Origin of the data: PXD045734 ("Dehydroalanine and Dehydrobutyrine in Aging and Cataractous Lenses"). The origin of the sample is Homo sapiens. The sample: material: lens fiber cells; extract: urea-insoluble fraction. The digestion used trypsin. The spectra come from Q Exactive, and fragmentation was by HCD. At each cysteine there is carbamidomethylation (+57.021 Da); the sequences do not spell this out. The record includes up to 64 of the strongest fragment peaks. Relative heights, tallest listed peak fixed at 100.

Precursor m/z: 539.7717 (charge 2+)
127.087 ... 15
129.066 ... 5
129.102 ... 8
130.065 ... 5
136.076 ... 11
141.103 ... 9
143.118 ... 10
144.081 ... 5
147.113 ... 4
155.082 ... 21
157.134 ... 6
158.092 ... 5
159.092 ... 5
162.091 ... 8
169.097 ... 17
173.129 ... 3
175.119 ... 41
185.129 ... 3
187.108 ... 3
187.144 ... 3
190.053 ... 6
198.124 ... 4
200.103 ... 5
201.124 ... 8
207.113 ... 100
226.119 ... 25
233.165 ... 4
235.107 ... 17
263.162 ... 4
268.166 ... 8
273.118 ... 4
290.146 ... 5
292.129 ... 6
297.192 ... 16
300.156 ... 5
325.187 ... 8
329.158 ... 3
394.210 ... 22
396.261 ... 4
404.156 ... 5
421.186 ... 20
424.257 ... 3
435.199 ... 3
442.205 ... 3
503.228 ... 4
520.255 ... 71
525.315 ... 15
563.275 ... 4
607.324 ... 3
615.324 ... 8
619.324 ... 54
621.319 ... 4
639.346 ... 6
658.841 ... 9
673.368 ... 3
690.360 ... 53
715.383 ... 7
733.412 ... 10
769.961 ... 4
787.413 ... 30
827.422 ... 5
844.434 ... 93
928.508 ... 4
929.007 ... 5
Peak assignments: {"y1": 175.12, "y2": 290.15, "y3": 421.19, "y4": 520.26, "y5": 619.32, "y6": 690.36, "y7": 787.41, "y7++": 394.21, "y8": 844.43, "b2": 235.11, "b3": 292.13, "y1-NH3": 158.09, "y2-NH3": 273.12, "y3-NH3": 404.16, "y4-NH3": 503.23, "b5-H2O": 442.21, "a2": 207.11, "GP-CO internal": 127.09, "PA-CO internal": 141.10, "GP internal": 155.08, "PA internal": 169.10, "GPA internal": 226.12, "PAV internal": 268.17, "GPAV internal": 325.19}
Proposed peptides:
1) SFGPAVVMN(deam)R | 99%
Mods: deamidation on N9
Precursor mass error: +1.0 ppm
Explained intensity: 73%
Order not shown by the fragments: S1-F2